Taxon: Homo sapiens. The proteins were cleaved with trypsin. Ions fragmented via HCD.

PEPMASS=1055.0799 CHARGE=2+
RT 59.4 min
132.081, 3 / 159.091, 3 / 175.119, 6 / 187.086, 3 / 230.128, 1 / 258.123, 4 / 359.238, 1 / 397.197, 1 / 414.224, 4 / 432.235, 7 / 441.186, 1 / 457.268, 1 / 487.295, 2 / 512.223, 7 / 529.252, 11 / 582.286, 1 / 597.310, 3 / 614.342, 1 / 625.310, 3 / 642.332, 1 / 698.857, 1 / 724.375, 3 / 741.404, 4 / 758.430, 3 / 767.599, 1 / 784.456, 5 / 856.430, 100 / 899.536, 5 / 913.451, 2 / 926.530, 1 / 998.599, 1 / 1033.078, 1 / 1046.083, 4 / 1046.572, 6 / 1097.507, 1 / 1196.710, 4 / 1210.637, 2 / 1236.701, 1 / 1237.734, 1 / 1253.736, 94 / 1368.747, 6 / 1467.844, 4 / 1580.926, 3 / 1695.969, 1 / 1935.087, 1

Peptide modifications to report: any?
No, nothing to report.

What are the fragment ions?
{"y1 +R": 175.119, "y3 +LA": 359.238, "y4 +Q": 487.295, "y7 +WLL": 899.536, "y8 +V": 998.599, "y10 +PT": 1196.710, "y11 +G": 1253.736, "y12 +D": 1368.747, "y13 +V": 1467.844, "y14 +I": 1580.926, "y15 +D": 1695.969, "y16++ +R": 926.530, "b2 +AW": 258.123, "b3 +R": 414.224, "b4 +D": 529.252, "b5 +I": 642.332, "b6 +V": 741.404, "b7 +D": 856.430, "b8 +G": 913.451, "b11 +PTV": 1210.637, "b12++ +W": 698.857, "b17": 1935.087, "y11-NH3": 1236.701, "b3-NH3": 397.197, "b4-NH3": 512.223, "b5-NH3": 625.310, "b6-NH3": 724.375, "b11-NH3++": 597.310, "a2": 230.128, "a5": 614.342, "prec-H2O++": 1046.083, "prec-NH3++": 1046.572, "immonium W": 159.091}

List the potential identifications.
AWRDIVDGPTVWLLQLAR
Probability: 99%

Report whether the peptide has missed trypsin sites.
Total missed: 1 (after R3).